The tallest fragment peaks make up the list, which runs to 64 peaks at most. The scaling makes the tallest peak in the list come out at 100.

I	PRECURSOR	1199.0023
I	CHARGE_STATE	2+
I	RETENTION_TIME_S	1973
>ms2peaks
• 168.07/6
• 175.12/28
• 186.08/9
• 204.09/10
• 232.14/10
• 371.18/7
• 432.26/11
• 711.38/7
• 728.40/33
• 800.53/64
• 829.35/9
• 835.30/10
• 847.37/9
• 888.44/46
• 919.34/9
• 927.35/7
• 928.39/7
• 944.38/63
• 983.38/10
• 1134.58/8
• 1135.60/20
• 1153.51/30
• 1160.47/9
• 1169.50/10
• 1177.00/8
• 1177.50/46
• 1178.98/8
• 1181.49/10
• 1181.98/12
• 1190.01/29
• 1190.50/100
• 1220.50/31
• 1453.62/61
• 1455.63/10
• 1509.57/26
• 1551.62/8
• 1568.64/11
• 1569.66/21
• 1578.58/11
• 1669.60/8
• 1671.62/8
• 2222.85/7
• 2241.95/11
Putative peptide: FGGHC[Carbamidomethyl]NRDFEC[Carbamidomethyl]EC[Carbamidomethyl]PAQTVGR 0.90
Chemical formula: C97H145N33O33S3 | Error: +2.3 ppm | Share of listed intensity explained: 68% | Observed mass: 2395.990 Da
Fragment ions: y1+ +R at 175.12, y2+ +G at 232.14, y4+ +TV at 432.26, y7+ +PAQ at 728.40, y8+ +C[Carbamidomethyl] at 888.44, y10+ +C[Carbamidomethyl]E at 1177.50, y12+ +FE at 1453.62, y13+ +D at 1568.64, b7+ at 829.35, b8+ +D at 944.38, b10+ +FE at 1220.50, b12+ +C[Carbamidomethyl]E at 1509.57, b13+ +C[Carbamidomethyl] at 1669.60, b13++ at 835.30, b15++ +PA at 919.34, b16++ +Q at 983.38, b19+ +TVG at 2222.85, y7-NH3+ at 711.38, y10-NH3+ at 1160.47, y13-NH3+ at 1551.62, b8-NH3+ at 927.35, p-H2O++ at 1190.01, p-NH3++ at 1190.50

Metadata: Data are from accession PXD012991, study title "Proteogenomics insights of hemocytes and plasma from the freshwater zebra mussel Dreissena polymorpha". Sample: Dreissena polymorpha. Enzyme: trypsin. Instrument = Q Exactive.